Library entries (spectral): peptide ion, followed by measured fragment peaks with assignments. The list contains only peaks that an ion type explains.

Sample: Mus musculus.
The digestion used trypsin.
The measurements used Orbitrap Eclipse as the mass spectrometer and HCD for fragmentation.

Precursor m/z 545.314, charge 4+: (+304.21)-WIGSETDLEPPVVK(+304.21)
451.320 <100%> (y1)
550.389 <95%> (y2)
491.294 <79%> (b1)
422.285 <71%> (y5^2)
604.379 <40%> (b2)
661.400 <36%> (b3)
1093.549 <27%> (b7)
746.511 <25%> (y4)
843.563 <21%> (y5)
463.299 <20%> (a1)
748.432 <20%> (b4)
649.458 <19%> (y3)
373.759 <16%> (y4^2)
169.134 <16%> (PV-CO internal)
730.422 <15%> (b4-H2O)
294.182 <14%> (PPV internal)
877.475 <13%> (b5)
305.215 <13%> (intact tag)
1075.539 <13%> (b7-H2O)
217.082 <10%> (SE internal)
197.129 <9%> (PV internal)
199.071 <7%> (SE-H2O internal)
201.123 <6%> (DL-CO internal)
1335.676 <6%> (b9)
195.113 <5%> (PP internal)
243.134 <5%> (LE internal)
720.438 <5%> (a4)
346.125 <4%> (ETD internal)
859.464 <4%> (b5-H2O)
393.250 <4%> (PPVV internal)
229.119 <4%> (DL internal)
1317.666 <4%> (b9-H2O)
340.187 <3%> (LEP internal)
Confidence in the match: 0.99

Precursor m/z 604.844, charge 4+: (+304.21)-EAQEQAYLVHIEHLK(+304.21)
505.295 <100%> (b2)
633.353 <98%> (b3)
434.258 <76%> (b1)
451.320 <68%> (y1)
762.396 <51%> (b4)
830.506 <46%> (y4)
540.828 <45%> (y6^2)
564.405 <43%> (y2)
701.463 <38%> (y3)
728.436 <30%> (y9^2)
763.955 <30%> (y10^2)
590.363 <29%> (y7^2)
943.590 <26%> (y5)
646.905 <24%> (y8^2)
136.076 <24%> (Y immonium)
110.072 <20%> (H immonium)
350.219 <18%> (LVH internal)
961.491 <17%> (b6)
240.098 <17%> (QE-H2O internal)
1080.649 <16%> (y6)
890.454 <13%> (b5)
487.284 <13%> (b2-H2O)
819.973 <13%> (y11-NH3^2 M+1)
472.299 <11%> (y5^2)
819.474 <11%> (y11-NH3^2)
380.193 <11%> (HIE internal)
812.495 <11%> (y4-H2O)
305.215 <11%> (intact tag)
251.151 <10%> (HI internal)
223.156 <10%> (HI-CO internal)
237.135 <10%> (VH internal)
258.109 <9%> (QE internal)
362.183 <8%> (HIE-H2O internal)
734.401 <8%> (a4)
477.300 <8%> (a2)
351.236 <8%> (y3^2)
513.282 <8%> (YLVH internal)
348.192 <7%> (AYL internal)
745.370 <7%> (b4-NH3)
200.103 <7%> (AQ internal)
406.263 <7%> (a1)
235.108 <6%> (AY internal)
827.984 <6%> (y11^2)
944.466 <5%> (b6-NH3)
1124.555 <4%> (b7)
Confidence in the match: 0.99

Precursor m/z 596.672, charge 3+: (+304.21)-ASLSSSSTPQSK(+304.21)
538.352 <100%> (y2)
763.464 <75%> (y4)
576.368 <54%> (b3)
463.284 <46%> (b2)
663.400 <40%> (b4)
382.235 <40%> (y4^2)
666.411 <34%> (y3)
906.485 <34%> (b7-H2O)
451.320 <34%> (y1)
226.119 <25%> (PQ internal)
645.390 <24%> (b4-H2O)
750.432 <22%> (b5)
376.252 <21%> (b1)
732.422 <21%> (b5-H2O)
837.464 <20%> (b6)
649.384 <18%> (y3-NH3)
924.497 <17%> (b7)
819.452 <17%> (b6-H2O)
1007.534 <14%> (b8-H2O)
373.722 <14%> (y4-NH3^2)
305.214 <13%> (intact tag)
324.704 <10%> (y3-H2O^2)
1025.544 <9%> (b8)
445.273 <9%> (b2-H2O)
997.549 <9%> (a8)
809.469 <8%> (a6)
648.400 <8%> (y3-H2O)
373.230 <8%> (y4-H2O^2)
198.124 <6%> (PQ-CO internal)
548.373 <6%> (a3)
348.258 <6%> (a1)
333.709 <6%> (y3^2)
313.151 <5%> (PQS internal)
896.502 <5%> (a7)
520.342 <5%> (y2-H2O)
Confidence in the match: 0.99

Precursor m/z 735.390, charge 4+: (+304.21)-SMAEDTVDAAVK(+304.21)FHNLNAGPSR
838.394 <100%> (b5)
951.020 <99%> (y15^2)
594.325 <85%> (b3)
828.433 <78%> (y8)
723.368 <63%> (b4)
939.442 <60%> (b6)
965.492 <59%> (y9)
523.287 <56%> (b2)
1112.561 <55%> (y10)
893.506 <49%> (y14^2)
772.936 <44%> (y11^2)
857.988 <40%> (y13^2)
921.432 <39%> (b6-H2O)
714.391 <35%> (y7)
822.470 <35%> (y12^2)
1153.537 <30%> (b8)
601.306 <27%> (y6)
1000.555 <23%> (y16^2)
392.247 <22%> (b1)
913.996 <21%> (b12^2)
305.215 <20%> (intact tag)
596.007 <16%> (y14^3)
416.226 <16%> (y4)
487.263 <15%> (y5)
110.072 <14%> (H immonium)
1295.612 <13%> (b10)
987.529 <12%> (b13^2)
483.250 <12%> (y9^2)
1051.078 <12%> (y17^2)
1108.591 <11%> (y18^2)
942.507 <10%> (y15-NH3^2)
175.119 <9%> (y1)
811.407 <9%> (y8-NH3)
316.114 <9%> (AED internal)
701.055 <8%> (y17^3)
342.178 <8%> (y3-NH3)
695.373 <8%> (a4)
1224.574 <8%> (b9)
245.077 <8%> (ED internal)
1208.632 <8%> (y20^2)
603.416 <8%> (AVK(+304.21) internal)
1173.112 <8%> (y19^2)
742.390 <8%> (b15^3)
1038.510 <7%> (b7)
Confidence in the match: 0.99

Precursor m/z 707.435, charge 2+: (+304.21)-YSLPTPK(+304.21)
548.373 <100%> (y2)
746.473 <69%> (y4)
555.310 <49%> (b2)
668.394 <46%> (b3)
468.278 <29%> (b1)
866.495 <24%> (b5)
640.399 <19%> (a3)
440.283 <14%> (a1)
305.214 <12%> (intact tag)
650.383 <12%> (b3-H2O)
946.589 <10%> (y6)
859.557 <7%> (y5)
649.421 <7%> (y3)
451.320 <7%> (y1)
728.463 <6%> (y4-H2O)
537.299 <6%> (b2-H2O)
838.499 <5%> (a5)
527.315 <5%> (a2)
765.447 <4%> (b4)
698.428 <3%> (p-H2O^2)
848.483 <2%> (b5-H2O)
Confidence in the match: 0.99